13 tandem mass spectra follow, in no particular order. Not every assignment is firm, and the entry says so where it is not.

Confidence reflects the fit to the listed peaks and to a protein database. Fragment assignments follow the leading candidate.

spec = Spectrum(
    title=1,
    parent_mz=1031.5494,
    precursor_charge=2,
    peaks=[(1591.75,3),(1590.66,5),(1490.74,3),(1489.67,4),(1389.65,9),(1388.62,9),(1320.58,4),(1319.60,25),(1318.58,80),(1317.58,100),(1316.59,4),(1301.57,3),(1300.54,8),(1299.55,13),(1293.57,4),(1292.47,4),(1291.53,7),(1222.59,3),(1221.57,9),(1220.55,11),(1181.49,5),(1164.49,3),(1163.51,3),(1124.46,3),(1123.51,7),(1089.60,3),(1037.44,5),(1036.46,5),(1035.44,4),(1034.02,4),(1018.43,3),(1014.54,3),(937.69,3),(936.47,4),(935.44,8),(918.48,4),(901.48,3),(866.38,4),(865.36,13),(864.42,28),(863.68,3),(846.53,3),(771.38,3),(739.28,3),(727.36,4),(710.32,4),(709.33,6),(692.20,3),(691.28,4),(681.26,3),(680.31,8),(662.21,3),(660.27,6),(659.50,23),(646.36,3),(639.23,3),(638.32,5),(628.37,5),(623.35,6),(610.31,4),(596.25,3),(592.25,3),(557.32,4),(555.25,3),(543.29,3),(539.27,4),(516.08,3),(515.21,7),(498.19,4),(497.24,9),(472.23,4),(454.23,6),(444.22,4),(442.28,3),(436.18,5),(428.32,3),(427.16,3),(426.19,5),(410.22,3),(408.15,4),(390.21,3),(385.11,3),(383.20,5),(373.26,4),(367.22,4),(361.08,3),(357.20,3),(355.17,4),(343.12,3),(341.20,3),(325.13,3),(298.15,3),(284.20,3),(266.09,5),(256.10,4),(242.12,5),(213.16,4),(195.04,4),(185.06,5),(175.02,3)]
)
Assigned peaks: y6 = 623.35 | y7 = 680.31 | y9 = 864.42 | y10 = 935.44 | y11 = 1036.46 | y12 = 1123.51 | y13 = 1220.55 | y14 = 1317.58 | y14^2 = 659.50 | y15 = 1388.62 | y16 = 1489.67 | y17 = 1590.66 | b2 = 213.16 | b5 = 472.23 | y2-NH3 = 266.09 | y10-NH3 = 918.48 | y11-H2O = 1018.43 | y14-H2O = 1299.55 | b2-H2O = 195.04 | b4-H2O = 383.20 | b5-H2O = 454.23 | b6-H2O = 555.25 | b8-H2O = 727.36 | a2 = 185.06 | a4 = 373.26 | a5 = 444.22 | a7 = 646.36 | y7+i = 681.26 | y9+i = 865.36 | y10+i = 936.47 | y12+i = 1124.46 | y13+i = 1221.57 | y14+i = 1318.58 | y15+i = 1389.65 | y16+i = 1490.74 | y17+i = 1591.75
Top hit: LVSTATTAPPSTAPSGPGSVQK[+8.0142] - 0.99
Mass error: +0.4 ppm; Measured neutral mass: 2061.084 Da

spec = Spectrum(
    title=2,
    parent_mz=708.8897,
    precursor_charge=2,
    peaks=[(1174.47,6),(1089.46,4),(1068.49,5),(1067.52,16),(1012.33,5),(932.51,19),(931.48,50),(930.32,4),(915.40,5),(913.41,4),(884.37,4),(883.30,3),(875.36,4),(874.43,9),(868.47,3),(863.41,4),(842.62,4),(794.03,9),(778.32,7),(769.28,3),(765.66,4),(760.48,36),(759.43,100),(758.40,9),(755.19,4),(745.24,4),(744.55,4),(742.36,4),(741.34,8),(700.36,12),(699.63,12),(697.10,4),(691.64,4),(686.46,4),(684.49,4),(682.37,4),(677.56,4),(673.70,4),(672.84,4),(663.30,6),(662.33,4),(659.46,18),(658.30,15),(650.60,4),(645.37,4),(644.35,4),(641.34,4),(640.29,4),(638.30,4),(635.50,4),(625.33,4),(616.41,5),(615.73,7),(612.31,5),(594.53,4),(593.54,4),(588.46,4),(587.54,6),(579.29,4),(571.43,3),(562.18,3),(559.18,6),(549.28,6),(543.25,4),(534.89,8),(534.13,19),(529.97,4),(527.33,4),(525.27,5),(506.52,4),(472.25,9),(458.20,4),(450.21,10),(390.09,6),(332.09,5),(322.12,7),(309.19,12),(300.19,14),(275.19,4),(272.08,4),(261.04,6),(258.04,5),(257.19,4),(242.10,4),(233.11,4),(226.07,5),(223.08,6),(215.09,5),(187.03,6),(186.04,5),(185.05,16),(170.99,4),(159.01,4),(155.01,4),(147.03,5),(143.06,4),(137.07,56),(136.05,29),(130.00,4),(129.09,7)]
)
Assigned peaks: y1 = 185.05 | y3 = 450.21 | y4 = 549.28 | y5 = 662.33 | y6 = 759.43 | y7 = 874.43 | y8 = 931.48 | y9 = 1067.52 | y9^2 = 534.13 | y11^2 = 659.46 | b2 = 187.03 | b5 = 543.25 | b6 = 658.30 | b8 = 868.47 | y5-H2O = 644.35 | y5-NH3 = 645.37 | b3-H2O = 332.09 | b5-H2O = 525.27 | b6-H2O = 640.29 | b6-NH3 = 641.34 | a2 = 159.01 | p-H2O^2 = 699.63 | immonium Y = 136.05 | y6+i = 760.48 | y7+i = 875.36 | y8+i = 932.51 | y9+i = 1068.49
Top hit: VSYK[+8.0142]GDPIVQHR[+10.0083] - 0.99
Mass error: +0.6 ppm; Measured neutral mass: 1415.765 Da

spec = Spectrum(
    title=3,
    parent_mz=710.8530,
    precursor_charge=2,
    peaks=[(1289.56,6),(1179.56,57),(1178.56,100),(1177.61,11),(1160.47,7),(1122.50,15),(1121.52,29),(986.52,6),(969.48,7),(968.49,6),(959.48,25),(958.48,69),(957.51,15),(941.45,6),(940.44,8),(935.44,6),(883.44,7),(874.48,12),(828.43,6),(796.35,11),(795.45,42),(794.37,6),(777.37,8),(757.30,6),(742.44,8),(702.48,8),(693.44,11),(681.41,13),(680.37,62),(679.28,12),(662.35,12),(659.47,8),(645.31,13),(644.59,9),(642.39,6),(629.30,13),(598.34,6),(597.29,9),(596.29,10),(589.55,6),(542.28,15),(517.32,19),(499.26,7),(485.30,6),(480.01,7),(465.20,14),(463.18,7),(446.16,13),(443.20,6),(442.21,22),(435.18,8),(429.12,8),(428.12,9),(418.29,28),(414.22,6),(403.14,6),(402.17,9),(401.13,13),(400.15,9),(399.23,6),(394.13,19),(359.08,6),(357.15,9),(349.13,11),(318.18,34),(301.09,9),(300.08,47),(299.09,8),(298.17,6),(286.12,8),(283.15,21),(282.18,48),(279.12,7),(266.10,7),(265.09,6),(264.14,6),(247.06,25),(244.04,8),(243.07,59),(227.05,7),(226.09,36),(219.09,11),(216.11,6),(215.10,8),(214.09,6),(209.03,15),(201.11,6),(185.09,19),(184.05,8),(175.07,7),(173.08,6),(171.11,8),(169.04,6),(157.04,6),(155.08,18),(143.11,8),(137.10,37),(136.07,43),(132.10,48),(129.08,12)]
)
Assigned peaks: y1 = 185.09 | y2 = 282.18 | y3 = 418.29 | y4 = 517.32 | y5 = 680.37 | y6 = 795.45 | y7 = 958.48 | y9 = 1178.56 | b2 = 243.07 | b3 = 300.08 | b4 = 463.18 | y2-H2O = 264.14 | y3-H2O = 400.15 | y4-H2O = 499.26 | y5-H2O = 662.35 | y6-H2O = 777.37 | y7-H2O = 940.44 | y9-H2O = 1160.47 | y10-NH3 = 1289.56 | b2-NH3 = 226.09 | b4-NH3 = 446.16 | a2 = 215.10 | a4 = 435.18 | y8 or b9-H2O = 1121.52 | immonium Y = 136.07 | y5+i = 681.41 | y6+i = 796.35 | y7+i = 959.48 | y9+i = 1179.56
Top hit: NQGYYDYVK[+8.0142]PR[+10.0083] - 0.99
Mass error: +0.9 ppm; Measured neutral mass: 1419.691 Da

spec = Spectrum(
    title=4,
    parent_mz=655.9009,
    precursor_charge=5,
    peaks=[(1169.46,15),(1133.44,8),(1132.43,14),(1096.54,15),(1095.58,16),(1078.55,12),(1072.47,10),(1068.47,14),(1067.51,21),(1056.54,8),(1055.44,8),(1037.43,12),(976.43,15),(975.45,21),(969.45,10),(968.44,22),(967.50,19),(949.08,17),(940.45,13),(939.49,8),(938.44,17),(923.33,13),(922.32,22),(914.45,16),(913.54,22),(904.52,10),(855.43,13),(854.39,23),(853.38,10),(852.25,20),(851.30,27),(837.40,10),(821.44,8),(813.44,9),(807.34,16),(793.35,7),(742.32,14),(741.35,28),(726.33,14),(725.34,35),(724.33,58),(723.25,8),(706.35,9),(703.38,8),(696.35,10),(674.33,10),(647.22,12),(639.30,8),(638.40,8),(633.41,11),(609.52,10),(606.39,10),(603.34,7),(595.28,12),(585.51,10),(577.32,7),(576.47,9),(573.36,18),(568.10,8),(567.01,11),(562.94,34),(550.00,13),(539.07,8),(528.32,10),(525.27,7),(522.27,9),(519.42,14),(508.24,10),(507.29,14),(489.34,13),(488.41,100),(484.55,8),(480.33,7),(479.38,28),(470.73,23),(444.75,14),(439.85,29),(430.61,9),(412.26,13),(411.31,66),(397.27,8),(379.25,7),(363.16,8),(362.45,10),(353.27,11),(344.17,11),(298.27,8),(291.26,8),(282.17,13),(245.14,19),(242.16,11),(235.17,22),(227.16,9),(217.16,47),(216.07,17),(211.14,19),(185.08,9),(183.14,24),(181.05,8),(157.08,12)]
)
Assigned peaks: y2 = 242.16 | y4 = 507.29 | y6 = 741.35 | y8 = 975.45 | y8^2 = 488.41 | y14^2 = 807.34 | y16^2 = 913.54 | y17^2 = 949.08 | b2 = 227.16 | b5 = 595.28 | b5^2 = 298.27 | b6 = 724.33 | b7 = 821.44 | b7^2 = 411.31 | b8 = 968.44 | b9 = 1055.44 | b9^2 = 528.32 | b10 = 1169.46 | b10^2 = 585.51 | y9-H2O = 1072.47 | b6-H2O = 706.35 | b9-H2O = 1037.43 | a7 = 793.35 | b6+i = 725.34 | y6+i = 742.32 | b8+i = 969.45 | y8+i = 976.43
Top hit: PER[+10.0083]DSEPFSNPLAPDGHDVDDPHSFHQSK[+8.0142] - 0.99
Mass error: +0.3 ppm; Measured neutral mass: 3274.468 Da

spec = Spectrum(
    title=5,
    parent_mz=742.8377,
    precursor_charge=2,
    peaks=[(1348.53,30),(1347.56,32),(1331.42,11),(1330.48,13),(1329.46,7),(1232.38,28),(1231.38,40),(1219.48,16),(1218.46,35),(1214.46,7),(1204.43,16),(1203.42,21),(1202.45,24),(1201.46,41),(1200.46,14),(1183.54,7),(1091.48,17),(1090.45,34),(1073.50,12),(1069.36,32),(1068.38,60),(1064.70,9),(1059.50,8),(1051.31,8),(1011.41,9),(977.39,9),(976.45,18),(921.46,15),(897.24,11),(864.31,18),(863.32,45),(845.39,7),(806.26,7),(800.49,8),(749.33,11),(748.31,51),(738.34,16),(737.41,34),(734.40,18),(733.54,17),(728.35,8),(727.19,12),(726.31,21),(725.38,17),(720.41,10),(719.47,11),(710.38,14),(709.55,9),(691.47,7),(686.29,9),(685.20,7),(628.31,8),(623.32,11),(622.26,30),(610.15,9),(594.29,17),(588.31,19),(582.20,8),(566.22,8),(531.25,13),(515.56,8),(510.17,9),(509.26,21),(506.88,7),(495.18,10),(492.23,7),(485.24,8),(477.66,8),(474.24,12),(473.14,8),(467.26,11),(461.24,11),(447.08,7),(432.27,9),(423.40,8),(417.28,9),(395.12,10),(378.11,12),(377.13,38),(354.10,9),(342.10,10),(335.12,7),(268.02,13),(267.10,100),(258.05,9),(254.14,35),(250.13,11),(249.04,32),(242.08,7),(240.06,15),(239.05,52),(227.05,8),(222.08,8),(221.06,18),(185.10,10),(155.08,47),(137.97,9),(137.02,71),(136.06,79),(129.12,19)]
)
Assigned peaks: y1 = 155.08 | y2 = 254.14 | y3 = 417.28 | y4 = 474.24 | y5 = 531.25 | y6 = 588.31 | y7 = 748.31 | y8 = 863.32 | y8^2 = 432.27 | y9 = 976.45 | y10 = 1090.45 | y11 = 1218.46 | y12 = 1347.56 | b2 = 267.10 | b3 = 395.12 | b4 = 509.26 | b5 = 622.26 | b6 = 737.41 | b7 = 897.24 | b8^2 = 477.66 | b9 = 1011.41 | b10 = 1068.38 | b11 = 1231.38 | b12 = 1330.48 | y8-H2O = 845.39 | y11-NH3 = 1201.46 | y12-H2O = 1329.46 | b2-H2O = 249.04 | b3-H2O = 377.13 | b4-NH3 = 492.23 | b10-NH3 = 1051.31 | b11-NH3 = 1214.46 | a2 = 239.05 | a5 = 594.29 | immonium Y = 136.06 | b4+i = 510.17 | b5+i = 623.32 | b6+i = 738.34 | y7+i = 749.33 | y8+i = 864.31 | y9+i = 977.39 | b10+i = 1069.36 | y10+i = 1091.48 | y11-NH3+i = 1202.45 | y11+i = 1219.48 | b11+i = 1232.38 | b12+i = 1331.42 | y12+i = 1348.53
Top hit: HEQNIDC[+57.0215]GGGYVK[+8.0142] - 0.99
Mass error: +0.2 ppm; Measured neutral mass: 1483.661 Da

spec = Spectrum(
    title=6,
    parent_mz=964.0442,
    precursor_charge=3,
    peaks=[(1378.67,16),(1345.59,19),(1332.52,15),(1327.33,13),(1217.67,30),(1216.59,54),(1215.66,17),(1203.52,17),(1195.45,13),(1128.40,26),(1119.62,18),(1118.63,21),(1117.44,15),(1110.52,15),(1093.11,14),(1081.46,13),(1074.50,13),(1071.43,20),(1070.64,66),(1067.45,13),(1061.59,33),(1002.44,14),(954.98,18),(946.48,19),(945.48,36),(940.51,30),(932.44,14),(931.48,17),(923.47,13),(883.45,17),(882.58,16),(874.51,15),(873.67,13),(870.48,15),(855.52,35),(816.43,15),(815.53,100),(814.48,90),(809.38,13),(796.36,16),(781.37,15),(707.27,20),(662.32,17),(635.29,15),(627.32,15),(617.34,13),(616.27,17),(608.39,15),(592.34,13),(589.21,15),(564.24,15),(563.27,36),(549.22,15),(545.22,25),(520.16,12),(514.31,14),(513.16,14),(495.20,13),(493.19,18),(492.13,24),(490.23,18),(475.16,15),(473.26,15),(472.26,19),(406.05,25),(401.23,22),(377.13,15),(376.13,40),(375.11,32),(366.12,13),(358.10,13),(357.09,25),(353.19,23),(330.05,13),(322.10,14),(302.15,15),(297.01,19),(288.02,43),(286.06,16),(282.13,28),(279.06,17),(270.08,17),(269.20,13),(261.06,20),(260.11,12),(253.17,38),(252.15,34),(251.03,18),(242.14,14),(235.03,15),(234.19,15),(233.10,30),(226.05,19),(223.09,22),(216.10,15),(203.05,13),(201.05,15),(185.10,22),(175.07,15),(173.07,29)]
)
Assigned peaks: y2 = 252.15 | y3 = 353.19 | y4 = 490.23 | y7 = 814.48 | y8 = 945.48 | y9 = 1074.50 | y10 = 1203.52 | y11 = 1332.52 | b2 = 173.07 | b3 = 288.02 | b4 = 375.11 | y4-H2O = 472.26 | y14-H3PO4^2 = 809.38 | y16-H3PO4^2 = 940.51 | b3-H2O = 270.08 | b4-H2O = 357.09 | b5-H2O = 520.16 | a3 = 260.11 | y18-H3PO4^2 or y17^2 = 1070.64 | p-H3PO4^3 = 931.48 | y8+i = 946.48
Top hit: DGDSYDPYDFS[+79.9663]DTEEEMPQVHTPK[+8.0142] - 0.85; DGDSYDPYDFSDT[+79.9663]EEEMPQVHTPK[+8.0142] - 0.15
Mass error: +0.5 ppm; Measured neutral mass: 2889.111 Da

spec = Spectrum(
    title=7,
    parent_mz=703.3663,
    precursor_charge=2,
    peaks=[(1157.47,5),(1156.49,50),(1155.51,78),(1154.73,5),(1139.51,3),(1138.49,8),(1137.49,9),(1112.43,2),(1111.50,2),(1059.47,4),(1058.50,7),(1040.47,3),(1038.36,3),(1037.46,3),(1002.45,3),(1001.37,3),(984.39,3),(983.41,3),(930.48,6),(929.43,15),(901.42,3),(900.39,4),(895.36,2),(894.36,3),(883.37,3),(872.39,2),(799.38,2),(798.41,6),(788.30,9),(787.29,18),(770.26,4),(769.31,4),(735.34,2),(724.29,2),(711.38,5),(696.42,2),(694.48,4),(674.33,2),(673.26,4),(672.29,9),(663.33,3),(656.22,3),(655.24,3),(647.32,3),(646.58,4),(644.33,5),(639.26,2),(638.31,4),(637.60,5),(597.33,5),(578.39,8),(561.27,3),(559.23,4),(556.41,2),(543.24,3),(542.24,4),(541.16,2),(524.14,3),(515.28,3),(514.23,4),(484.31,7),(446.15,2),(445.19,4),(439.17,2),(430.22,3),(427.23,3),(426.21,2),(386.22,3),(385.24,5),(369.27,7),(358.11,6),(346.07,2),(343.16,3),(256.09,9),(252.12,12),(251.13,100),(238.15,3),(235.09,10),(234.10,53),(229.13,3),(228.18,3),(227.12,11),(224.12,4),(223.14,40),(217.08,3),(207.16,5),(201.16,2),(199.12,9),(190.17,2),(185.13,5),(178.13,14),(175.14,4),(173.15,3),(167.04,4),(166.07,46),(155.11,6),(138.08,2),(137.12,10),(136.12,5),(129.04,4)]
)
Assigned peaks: y1 = 155.11 | y2 = 256.09 | y3 = 369.27 | y4 = 484.31 | y5 = 597.33 | y6 = 711.38 | y7 = 798.41 | y8 = 929.43 | y9 = 1058.50 | y10 = 1155.51 | y10^2 = 578.39 | b2 = 251.13 | b9 = 1037.46 | y1-H2O = 137.12 | y2-H2O = 238.15 | y9-H2O = 1040.47 | y10-H2O = 1137.49 | a2 = 223.14 | y7+i = 799.38 | y8+i = 930.48 | y9+i = 1059.47 | y10+i = 1156.49
Top hit: LHPEMSNLDLTK[+8.0142] - 0.99
Mass error: +1.3 ppm; Measured neutral mass: 1404.718 Da

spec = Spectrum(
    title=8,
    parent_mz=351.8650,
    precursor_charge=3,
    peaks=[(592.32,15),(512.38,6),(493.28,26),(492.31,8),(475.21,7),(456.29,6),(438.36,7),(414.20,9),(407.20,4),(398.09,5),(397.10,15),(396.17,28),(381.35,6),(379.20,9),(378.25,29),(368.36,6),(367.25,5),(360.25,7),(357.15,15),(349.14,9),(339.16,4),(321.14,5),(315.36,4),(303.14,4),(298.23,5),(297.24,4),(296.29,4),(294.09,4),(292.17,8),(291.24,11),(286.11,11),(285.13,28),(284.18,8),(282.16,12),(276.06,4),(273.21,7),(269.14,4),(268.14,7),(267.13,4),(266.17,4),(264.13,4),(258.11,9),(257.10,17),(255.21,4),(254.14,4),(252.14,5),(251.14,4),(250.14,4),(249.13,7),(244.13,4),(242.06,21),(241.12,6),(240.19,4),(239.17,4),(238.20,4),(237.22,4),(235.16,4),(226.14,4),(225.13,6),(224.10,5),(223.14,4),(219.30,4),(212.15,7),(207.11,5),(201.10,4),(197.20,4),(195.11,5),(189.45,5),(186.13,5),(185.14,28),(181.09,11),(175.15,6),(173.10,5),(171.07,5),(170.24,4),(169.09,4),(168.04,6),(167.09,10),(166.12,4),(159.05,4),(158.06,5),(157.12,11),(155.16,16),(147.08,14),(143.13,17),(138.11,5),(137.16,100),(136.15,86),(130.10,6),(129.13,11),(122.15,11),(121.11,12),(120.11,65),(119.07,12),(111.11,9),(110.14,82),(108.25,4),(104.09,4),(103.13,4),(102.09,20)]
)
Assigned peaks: y1 = 155.16 | y3 = 378.25 | y4 = 493.28 | y5 = 592.32 | b3 = 349.14 | y1-H2O = 137.16 | immonium Y = 136.15 | y3+i = 379.20
Top hit: YQGLVDGR[+10.0083]K[+8.0142] - 0.99
Mass error: -0.2 ppm; Measured neutral mass: 1052.573 Da

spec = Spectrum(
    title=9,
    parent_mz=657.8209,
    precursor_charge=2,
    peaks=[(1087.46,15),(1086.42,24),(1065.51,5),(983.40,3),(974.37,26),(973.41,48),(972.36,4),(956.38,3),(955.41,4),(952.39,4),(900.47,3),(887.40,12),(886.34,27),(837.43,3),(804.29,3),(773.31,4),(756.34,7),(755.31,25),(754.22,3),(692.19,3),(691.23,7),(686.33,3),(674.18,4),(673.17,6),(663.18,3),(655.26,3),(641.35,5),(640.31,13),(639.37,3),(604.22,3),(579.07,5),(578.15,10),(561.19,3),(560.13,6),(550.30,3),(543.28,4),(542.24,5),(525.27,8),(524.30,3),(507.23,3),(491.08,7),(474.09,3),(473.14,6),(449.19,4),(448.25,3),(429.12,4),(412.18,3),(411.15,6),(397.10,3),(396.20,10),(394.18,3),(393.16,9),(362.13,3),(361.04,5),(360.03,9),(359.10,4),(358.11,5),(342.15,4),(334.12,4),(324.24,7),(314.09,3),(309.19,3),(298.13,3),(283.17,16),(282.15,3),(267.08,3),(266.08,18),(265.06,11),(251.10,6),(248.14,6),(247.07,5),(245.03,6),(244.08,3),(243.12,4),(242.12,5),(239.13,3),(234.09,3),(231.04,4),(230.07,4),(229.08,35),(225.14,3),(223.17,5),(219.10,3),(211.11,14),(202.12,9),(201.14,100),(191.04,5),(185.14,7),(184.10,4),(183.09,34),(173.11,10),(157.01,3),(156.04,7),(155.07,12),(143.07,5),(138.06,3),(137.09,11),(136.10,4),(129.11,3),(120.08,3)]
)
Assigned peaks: y1 = 155.07 | y2 = 283.17 | y3 = 396.20 | y4 = 525.27 | y5 = 640.31 | y6 = 755.31 | y7 = 886.34 | y8 = 973.41 | y9 = 1086.42 | b2 = 229.08 | b3 = 342.15 | b4 = 429.12 | y1-H2O = 137.09 | y2-H2O = 265.06 | y2-NH3 = 266.08 | y4-H2O = 507.23 | y8-H2O = 955.41 | b2-H2O = 211.11 | b3-H2O = 324.24 | b4-H2O = 411.15 | b5-H2O = 542.24 | a2 = 201.14 | a3 = 314.09 | y3+i = 397.10 | y5+i = 641.35 | y6+i = 756.34 | y7+i = 887.40 | y8+i = 974.37 | y9+i = 1087.46
Top hit: EVLSMDDEIQK[+8.0142] - 0.99
Mass error: +0.6 ppm; Measured neutral mass: 1313.627 Da

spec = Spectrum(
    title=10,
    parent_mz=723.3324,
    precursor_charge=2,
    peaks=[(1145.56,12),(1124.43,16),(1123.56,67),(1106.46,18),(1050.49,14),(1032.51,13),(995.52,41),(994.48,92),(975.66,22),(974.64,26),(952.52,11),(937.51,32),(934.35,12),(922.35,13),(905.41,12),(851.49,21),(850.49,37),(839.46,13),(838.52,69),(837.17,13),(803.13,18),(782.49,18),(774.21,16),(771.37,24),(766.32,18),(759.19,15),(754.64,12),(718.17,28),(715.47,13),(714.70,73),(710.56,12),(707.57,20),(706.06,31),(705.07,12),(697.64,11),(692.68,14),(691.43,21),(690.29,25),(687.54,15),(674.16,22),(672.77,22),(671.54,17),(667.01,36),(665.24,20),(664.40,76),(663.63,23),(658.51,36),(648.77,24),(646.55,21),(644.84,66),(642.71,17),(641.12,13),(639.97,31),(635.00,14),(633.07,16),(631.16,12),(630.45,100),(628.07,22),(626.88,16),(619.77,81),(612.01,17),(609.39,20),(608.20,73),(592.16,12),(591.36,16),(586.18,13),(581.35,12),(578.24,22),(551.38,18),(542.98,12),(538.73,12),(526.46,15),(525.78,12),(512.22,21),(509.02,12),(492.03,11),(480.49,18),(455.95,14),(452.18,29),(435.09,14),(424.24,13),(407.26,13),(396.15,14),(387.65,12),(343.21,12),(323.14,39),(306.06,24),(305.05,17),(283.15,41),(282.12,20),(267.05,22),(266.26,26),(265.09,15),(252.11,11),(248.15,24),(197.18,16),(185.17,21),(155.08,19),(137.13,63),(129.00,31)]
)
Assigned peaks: y1 = 185.17 | y3 = 343.21 | y6 = 664.40 | y7 = 850.49 | y8 = 937.51 | y9 = 994.48 | y10 = 1123.56 | b3 = 323.14 | b4 = 452.18 | b3-NH3 = 306.06 | b6-H2O = 578.24 | a4 = 424.24 | p-H2O^2 = 714.70 | y6+i = 665.24 | y7+i = 851.49 | y9+i = 995.52 | y10+i = 1124.43
Top hit: ANHEGSWPSHGTR[+10.0083] - 0.99
Mass error: +2.1 ppm; Measured neutral mass: 1444.650 Da

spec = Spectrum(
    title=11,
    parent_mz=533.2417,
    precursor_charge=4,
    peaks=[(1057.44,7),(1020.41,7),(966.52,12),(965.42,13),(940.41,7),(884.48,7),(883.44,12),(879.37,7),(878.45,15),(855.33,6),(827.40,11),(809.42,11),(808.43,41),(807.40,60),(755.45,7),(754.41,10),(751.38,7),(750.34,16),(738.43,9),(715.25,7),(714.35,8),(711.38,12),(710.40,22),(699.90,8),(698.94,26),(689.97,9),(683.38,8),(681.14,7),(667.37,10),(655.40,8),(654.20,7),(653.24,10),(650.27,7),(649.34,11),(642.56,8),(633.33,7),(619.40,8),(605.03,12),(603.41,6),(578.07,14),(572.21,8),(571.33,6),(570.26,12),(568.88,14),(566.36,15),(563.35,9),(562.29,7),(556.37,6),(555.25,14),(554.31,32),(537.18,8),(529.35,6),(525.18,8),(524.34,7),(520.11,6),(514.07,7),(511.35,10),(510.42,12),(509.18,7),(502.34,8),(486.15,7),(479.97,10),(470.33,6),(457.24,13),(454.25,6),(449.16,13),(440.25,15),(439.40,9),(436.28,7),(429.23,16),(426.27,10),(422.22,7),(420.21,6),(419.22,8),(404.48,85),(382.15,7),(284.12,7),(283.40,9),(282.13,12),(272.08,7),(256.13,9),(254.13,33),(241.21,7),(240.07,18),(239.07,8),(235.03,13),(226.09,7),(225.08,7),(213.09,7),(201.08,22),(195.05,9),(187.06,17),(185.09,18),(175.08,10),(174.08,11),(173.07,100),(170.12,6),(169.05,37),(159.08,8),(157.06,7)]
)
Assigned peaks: -
Top hit: no peptide assigned
Measured neutral mass: 2128.938 Da

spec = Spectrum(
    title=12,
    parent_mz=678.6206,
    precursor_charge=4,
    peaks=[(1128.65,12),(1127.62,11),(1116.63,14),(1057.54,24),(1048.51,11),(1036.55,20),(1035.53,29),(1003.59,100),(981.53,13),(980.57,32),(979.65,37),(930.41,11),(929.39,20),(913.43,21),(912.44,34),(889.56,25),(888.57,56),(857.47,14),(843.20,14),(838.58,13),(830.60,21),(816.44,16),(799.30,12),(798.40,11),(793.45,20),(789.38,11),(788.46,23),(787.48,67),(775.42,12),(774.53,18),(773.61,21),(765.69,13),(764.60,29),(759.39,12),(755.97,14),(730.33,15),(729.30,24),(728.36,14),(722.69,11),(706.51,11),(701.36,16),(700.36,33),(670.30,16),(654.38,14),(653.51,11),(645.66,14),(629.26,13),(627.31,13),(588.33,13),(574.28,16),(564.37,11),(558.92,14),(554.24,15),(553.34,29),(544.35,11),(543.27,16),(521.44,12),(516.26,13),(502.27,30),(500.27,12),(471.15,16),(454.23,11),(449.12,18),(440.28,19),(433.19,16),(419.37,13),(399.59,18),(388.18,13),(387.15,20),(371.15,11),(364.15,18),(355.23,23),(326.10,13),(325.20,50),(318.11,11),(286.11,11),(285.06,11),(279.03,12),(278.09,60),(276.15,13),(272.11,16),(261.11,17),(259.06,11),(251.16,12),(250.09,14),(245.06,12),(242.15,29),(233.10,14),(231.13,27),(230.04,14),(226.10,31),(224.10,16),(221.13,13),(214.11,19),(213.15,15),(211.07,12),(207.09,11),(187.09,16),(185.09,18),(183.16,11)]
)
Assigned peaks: y3 = 325.20 | y4 = 440.28 | y5 = 553.34 | y6 = 700.36 | y7 = 787.48 | y8 = 888.57 | y9 = 1035.53 | b2 = 276.15 | b7 = 816.44 | b8 = 929.39 | b16^2 = 912.44 | b2-NH3 = 259.06 | b3-NH3 = 387.15 | b7-NH3 = 799.30 | b9-NH3 = 1048.51 | y6+i = 701.36 | y7+i = 788.46 | y8+i = 889.56 | b8+i = 930.41 | y9+i = 1036.55
Top hit: QFQFGHALK[+8.0142]PQVSSIFTSFLDGLK[+8.0142] - 0.99
Mass error: +2.9 ppm; Measured neutral mass: 2710.453 Da

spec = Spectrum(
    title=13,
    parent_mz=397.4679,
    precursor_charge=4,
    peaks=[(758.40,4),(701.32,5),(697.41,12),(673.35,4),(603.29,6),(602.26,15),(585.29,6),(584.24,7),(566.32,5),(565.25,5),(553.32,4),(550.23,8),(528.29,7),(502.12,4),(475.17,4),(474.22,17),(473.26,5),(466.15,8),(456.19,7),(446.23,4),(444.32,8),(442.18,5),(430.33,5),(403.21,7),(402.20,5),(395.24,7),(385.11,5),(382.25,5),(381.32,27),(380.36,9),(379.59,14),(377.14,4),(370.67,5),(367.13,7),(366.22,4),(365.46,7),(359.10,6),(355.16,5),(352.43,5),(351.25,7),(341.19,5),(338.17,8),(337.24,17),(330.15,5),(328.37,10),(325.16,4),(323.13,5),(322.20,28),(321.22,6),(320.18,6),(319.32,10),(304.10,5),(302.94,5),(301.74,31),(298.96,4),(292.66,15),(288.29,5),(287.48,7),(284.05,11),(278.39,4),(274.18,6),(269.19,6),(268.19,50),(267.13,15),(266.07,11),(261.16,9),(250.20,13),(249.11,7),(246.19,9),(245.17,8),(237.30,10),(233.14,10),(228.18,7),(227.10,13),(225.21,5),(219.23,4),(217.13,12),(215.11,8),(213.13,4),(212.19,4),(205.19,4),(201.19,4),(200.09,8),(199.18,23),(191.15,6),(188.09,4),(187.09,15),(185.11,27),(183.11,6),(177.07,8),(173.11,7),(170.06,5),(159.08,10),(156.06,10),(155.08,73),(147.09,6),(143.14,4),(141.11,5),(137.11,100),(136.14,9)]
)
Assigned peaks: y1 = 155.08 | y2 = 268.19 | y3 = 381.32 | y4 = 528.29 | b3 = 337.24 | b4 = 474.22 | b5 = 602.26 | b5^2 = 301.74 | b6 = 701.32 | b7 = 758.40 | b7^2 = 379.59 | y1-H2O = 137.11 | y2-H2O = 250.20 | y3+i = 382.25 | b4+i = 475.17 | b5+i = 603.29
Top hit: K[+8.0142]AEHQVGEDGFLLK[+8.0142] - 0.99
Mass error: -0.6 ppm; Measured neutral mass: 1585.842 Da

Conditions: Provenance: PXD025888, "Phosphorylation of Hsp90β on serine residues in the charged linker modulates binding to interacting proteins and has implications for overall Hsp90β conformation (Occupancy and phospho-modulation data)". The sample was obtained from Homo sapiens. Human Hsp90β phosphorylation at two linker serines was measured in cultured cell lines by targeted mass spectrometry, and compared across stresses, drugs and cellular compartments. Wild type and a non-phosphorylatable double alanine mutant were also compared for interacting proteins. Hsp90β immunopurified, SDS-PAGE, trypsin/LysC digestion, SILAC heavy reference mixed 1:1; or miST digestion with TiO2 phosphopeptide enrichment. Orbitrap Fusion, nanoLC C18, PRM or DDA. Instrument: Orbitrap Fusion. MS2 resolution: low (0.5 m/z tolerance).